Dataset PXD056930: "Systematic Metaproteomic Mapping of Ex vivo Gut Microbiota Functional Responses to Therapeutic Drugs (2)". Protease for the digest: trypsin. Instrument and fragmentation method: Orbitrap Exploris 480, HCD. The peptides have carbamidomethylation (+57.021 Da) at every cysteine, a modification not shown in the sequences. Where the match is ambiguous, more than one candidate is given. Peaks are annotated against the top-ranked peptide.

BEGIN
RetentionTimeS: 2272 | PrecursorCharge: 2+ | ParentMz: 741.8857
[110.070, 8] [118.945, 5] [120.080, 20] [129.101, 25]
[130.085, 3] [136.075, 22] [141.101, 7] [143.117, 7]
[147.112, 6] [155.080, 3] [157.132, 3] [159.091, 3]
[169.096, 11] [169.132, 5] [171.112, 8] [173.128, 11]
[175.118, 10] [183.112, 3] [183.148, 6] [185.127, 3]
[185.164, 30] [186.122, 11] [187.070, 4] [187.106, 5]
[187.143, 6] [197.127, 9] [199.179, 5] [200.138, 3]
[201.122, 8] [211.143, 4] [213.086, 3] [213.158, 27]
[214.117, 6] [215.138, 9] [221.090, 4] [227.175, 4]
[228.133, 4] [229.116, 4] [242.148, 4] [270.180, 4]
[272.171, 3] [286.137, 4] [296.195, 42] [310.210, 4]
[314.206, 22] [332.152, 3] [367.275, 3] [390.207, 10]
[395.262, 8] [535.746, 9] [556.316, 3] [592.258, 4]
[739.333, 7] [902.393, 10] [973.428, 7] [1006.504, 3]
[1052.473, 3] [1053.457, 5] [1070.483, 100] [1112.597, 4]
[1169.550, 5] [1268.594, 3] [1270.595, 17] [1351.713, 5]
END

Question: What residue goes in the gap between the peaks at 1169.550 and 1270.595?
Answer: Observed 101.045, residue mass 101.048, matched to threonine (T).

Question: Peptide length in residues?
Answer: Its length is 13 residues.

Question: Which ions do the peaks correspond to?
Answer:
| m/z | ion |
|---|---|
| 175.12 | y1 +R |
| 390.21 | y3 +SQ |
| 592.26 | y5 +SD |
| 739.33 | y6 +F |
| 902.39 | y7 +Y |
| 973.43 | y8 +A |
| 1070.48 | y9 +P |
| 535.75 | y9(2+) |
| 1169.55 | y10 +V |
| 1270.60 | y11 +T |
| 213.16 | b2 +VI |
| 314.21 | b3 +T |
| 1052.47 | y9-H2O |
| 1053.46 | y9-NH3 |
| 296.20 | b3-H2O |
| 395.26 | b4-H2O |
| 185.16 | a2 |
| 141.10 | internal PA-CO |
| 169.10 | internal PA |
| 169.13 | internal VP-CO |
| 173.13 | internal TV-CO |
| 183.11 | internal TV-H2O |
| 187.14 | internal IT-CO |
| 197.13 | internal VP |
| 201.12 | internal TV |
| 215.14 | internal IT |
| 120.08 | imm. F |
| 136.08 | imm. Y |

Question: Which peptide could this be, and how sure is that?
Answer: VITVPAYFSDSQR
Conf.: near certain